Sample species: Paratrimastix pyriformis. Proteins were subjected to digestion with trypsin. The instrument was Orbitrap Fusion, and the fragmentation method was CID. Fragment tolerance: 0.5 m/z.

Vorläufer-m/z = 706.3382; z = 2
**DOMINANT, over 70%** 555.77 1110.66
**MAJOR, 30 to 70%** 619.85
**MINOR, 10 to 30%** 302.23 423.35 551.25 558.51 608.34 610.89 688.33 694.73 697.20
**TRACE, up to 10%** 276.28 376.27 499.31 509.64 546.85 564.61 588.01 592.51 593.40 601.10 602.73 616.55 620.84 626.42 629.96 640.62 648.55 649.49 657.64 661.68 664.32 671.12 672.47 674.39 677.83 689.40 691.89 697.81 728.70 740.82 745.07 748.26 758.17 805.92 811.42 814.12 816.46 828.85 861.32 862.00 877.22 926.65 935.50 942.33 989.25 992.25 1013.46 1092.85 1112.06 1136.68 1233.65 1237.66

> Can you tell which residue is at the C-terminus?
Residue: arginine (R).

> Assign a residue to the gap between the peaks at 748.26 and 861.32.
The observed gap, 113.06, agrees with the residue mass of leucine or isoleucine (L/I), 113.08.

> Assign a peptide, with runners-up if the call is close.
[+42.0106]-MQPSDFLQFTR
Certainty: confident
Runners-up: nothing close

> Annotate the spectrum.
276.28 y2; 302.23 b2; 423.35 y3; 551.25 y4; 555.77 y9²⁺; 610.89 y10-H2O²⁺; 619.85 y10²⁺; 664.32 y5; 697.20 precursor-H2O²⁺; 748.26 b6; 811.42 y6; 861.32 b7; 926.65 y7; 1013.46 y8; 1110.66 y9; 1136.68 b9; 1237.66 b10

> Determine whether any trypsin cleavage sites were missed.
None.

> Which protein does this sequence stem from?
Uncharacterized protein (PAPYR_5867, A0ABQ8UGU5), residues 1 to 11.

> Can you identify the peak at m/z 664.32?
That peak, m/z 664.32, is y5: the last 5 residues (LQFTR), charge 1+.

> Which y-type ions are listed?
y2, y3, y4, y5, y6, y7, y8, y9 and y10.